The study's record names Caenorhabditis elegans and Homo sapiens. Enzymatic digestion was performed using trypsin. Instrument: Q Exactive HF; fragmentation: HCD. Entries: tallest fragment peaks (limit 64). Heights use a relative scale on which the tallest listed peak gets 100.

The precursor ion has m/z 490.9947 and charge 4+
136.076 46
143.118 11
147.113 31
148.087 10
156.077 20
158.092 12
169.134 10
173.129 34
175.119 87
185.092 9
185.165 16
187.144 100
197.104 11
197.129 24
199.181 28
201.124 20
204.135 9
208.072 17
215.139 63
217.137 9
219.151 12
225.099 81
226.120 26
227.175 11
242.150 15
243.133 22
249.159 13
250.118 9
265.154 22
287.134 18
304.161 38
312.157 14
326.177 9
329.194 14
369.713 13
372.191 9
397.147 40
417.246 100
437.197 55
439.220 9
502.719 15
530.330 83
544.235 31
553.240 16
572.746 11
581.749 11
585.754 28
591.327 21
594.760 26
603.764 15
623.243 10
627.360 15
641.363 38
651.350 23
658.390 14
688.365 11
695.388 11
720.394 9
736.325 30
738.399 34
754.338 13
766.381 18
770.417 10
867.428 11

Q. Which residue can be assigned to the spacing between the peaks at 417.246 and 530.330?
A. For a gap of 113.084, the match is leucine or isoleucine (L/I), with residue mass 113.084.

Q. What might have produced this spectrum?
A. SHGDPELHMTTPQIIER
Conf.: firm

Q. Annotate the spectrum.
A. 158.092 y1-NH3, 175.119 y1, 197.104 a2, 199.181 int(II-CO), 215.139 int(EL-CO), 225.099 b2, 226.120 int(PQ), 227.175 int(II), 242.150 int(QI), 243.133 int(EL), 287.134 y2-NH3, 304.161 y2, 369.713 y6-NH3++, 397.147 b4, 417.246 y3, 437.197 b8++, 502.719 b9++, 530.330 y4, 544.235 b10-H2O++, 553.240 b10++, 594.760 b11-H2O++, 603.764 b11++, 623.243 b6, 641.363 y5-NH3, 658.390 y5, 736.325 b7

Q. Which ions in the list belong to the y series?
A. y1, y2, y3, y4 and y5.

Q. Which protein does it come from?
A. Lipase lipl-5 (lipl-5, O61866, Caenorhabditis elegans), residues 19 to 35.

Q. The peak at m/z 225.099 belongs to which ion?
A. m/z 225.099 represents b2, namely the first 2 residues (SH), charge 1+.